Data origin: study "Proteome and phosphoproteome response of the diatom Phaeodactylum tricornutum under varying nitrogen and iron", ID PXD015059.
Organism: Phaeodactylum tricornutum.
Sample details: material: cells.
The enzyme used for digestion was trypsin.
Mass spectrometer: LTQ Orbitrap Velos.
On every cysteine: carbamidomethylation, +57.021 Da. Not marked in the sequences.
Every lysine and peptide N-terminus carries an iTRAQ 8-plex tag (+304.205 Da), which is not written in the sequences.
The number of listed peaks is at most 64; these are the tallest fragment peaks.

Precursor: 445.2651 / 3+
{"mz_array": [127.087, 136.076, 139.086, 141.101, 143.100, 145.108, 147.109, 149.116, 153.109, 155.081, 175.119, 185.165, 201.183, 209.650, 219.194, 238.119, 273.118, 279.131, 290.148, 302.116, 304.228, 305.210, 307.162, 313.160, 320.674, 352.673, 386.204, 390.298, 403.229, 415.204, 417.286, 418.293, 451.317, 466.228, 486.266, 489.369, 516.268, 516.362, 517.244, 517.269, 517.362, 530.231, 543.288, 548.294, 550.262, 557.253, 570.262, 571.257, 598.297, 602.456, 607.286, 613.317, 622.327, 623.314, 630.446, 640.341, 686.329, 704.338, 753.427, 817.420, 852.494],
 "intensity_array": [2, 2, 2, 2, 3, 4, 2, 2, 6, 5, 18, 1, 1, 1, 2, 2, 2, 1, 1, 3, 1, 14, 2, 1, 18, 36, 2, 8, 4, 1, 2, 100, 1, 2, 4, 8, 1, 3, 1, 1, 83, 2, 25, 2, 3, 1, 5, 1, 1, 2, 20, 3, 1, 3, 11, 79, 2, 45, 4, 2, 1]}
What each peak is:
- y1, 175.119
- y2, 290.148
- y3, 403.229
- y4, 550.262
- y5, 607.286
- y6, 704.338
- y6 2+, 352.673
- y7, 817.420
- b1, 418.293
- b2, 517.362
- b3, 630.446
- y2-NH3, 273.118
- y3-NH3, 386.204
- y4-CH4SO, 486.266
- y5-CH4SO, 543.288
- y6-CH4SO, 640.341
- y6-H2O, 686.329
- y6-CH4SO 2+, 320.674
- y7-CH4SO, 753.427
- y8-CH4SO, 852.494
- a1, 390.298
- a2, 489.369
- a3, 602.456
- internal PG-CO, 127.087
- internal PG, 155.081
- internal PGM(+15.99), 302.116
- tag ion, 305.210
Peptide: IVLPGM(+15.99)LDR
Match confidence: confident
Other possibilities: nothing close
PTMs: oxidation on M6
Monoisotopic mass: 1332.7742 Da
Backbone bonds with an ion: 8 of 8
Species: Phaeodactylum tricornutum
Residues the ladder does not order: none